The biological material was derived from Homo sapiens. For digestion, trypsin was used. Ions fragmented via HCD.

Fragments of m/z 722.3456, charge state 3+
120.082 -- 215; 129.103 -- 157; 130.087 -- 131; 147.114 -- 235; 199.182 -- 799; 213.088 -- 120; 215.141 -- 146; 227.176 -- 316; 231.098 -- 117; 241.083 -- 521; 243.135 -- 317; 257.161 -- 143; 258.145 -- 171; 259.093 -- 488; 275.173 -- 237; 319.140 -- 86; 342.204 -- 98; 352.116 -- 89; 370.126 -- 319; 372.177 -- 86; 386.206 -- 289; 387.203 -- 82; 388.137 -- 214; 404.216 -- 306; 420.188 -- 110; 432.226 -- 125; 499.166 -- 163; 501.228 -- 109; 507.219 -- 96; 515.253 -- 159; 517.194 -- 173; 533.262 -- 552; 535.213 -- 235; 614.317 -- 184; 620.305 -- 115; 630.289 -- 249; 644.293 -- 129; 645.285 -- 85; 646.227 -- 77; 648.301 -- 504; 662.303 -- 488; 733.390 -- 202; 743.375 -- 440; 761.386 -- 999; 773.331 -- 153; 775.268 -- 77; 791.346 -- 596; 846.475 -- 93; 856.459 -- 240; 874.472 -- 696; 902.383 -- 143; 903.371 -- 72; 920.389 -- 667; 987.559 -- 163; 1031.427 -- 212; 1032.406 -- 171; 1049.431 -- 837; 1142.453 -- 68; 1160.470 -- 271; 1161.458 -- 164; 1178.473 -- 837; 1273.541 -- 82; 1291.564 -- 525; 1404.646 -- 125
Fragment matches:
mz,ion
761.386,b(8)
1049.431,y(8)
1178.473,y(9)
199.182,a(2)
874.472,b(9)
920.389,y(7)
791.346,y(6)
533.262,y(4)
1291.564,y(10)
241.083,int EE-H2O
259.093,int EE
662.303,y(5)
743.375,b(8)-H2O
370.126,int EEE-H2O
243.135,int LE
227.176,b(2)
404.216,y(3)
386.206,y(3)-H2O
1160.470,y(9)-H2O
856.459,b(9)-H2O
275.173,y(2)
147.114,y(1)
120.082,immonium F
388.137,int EEE
1031.427,y(8)-H2O
733.390,a(8)
614.317,b(7)
1032.406,y(8)-NH3
258.145,y(2)-NH3
1161.458,y(9)-NH3
987.559,b(10)
515.253,y(4)-H2O
129.103,y(1)-H2O
773.331,y(6)-H2O
215.141,int LE-CO
257.161,y(2)-H2O
902.383,y(7)-H2O
130.087,y(1)-NH3
644.293,y(5)-H2O
1404.646,y(11)
231.098,int EE-CO
342.204,b(3)
846.475,a(9)
319.140,int GGGF
372.177,int LEE
1273.541,y(10)-H2O
903.371,y(7)-NH3
Assignment: IIDTGGGFILEEEEEEEQK
Estimated confidence: 0.99
PTMs: none; Molecular formula: C93H145N21O38; Precursor mass error: +4.2 ppm; Explained intensity: 85%; Bond coverage: 14 of 18; Protein's organism: Homo sapiens; Observed mass: 2164.015 Da